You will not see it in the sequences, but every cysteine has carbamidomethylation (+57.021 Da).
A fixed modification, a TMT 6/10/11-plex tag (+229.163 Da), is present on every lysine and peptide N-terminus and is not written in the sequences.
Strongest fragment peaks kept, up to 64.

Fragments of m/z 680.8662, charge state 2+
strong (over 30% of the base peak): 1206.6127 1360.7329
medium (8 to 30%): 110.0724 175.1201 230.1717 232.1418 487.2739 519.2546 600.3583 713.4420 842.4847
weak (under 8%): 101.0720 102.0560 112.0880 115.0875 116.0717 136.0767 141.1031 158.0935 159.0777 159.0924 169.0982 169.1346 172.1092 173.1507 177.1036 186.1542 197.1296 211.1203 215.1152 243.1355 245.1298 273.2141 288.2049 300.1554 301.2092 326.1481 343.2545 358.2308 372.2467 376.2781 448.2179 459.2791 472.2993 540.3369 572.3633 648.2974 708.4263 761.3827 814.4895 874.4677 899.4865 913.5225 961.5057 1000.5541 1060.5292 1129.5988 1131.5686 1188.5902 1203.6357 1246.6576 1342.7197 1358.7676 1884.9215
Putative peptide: AGELLEASEGR
Estimated confidence: 0.99
Next best: none in contention
Calculated mass: 1359.7197 Da
Matched intensity: 67%
Cleavages seen: 10 of 10
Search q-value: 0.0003
Neutral mass: 1359.718 Da
Termini: one end was not made by the enzyme
Marked peaks: imm. E 102.0560 | imm. R-NH3 112.0880 | y(1)-NH3 158.0935 | y(1) 175.1201 | y(2)-NH3 215.1152 | intact tag 230.1717 | y(2) 232.1418 | a(1) 273.2141 | int(GEL) 300.1554 | b(1) 301.2092 | b(2) 358.2308 | y(4) 448.2179 | a(3) 459.2791 | b(3) 487.2739 | y(5) 519.2546 | a(4) 572.3633 | b(4) 600.3583 | y(6) 648.2974 | b(5) 713.4420 | y(7) 761.3827 | a(6) 814.4895 | b(6) 842.4847 | y(8) 874.4677 | b(7) 913.5225 | b(8) 1000.5541 | y(10) 1060.5292 | b(9) 1129.5988 | prec 1360.7329

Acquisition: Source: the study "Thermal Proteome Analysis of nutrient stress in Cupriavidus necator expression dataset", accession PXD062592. Sample organism: Cupriavidus necator H16. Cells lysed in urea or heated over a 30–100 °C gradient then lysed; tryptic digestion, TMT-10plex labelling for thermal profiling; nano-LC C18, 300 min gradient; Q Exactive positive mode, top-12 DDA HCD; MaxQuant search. The sample: strain: H16; material: cells. Proteolysis: trypsin. Acquisition instrument: Q Exactive. Note that fragments of known charge are reported as if singly charged.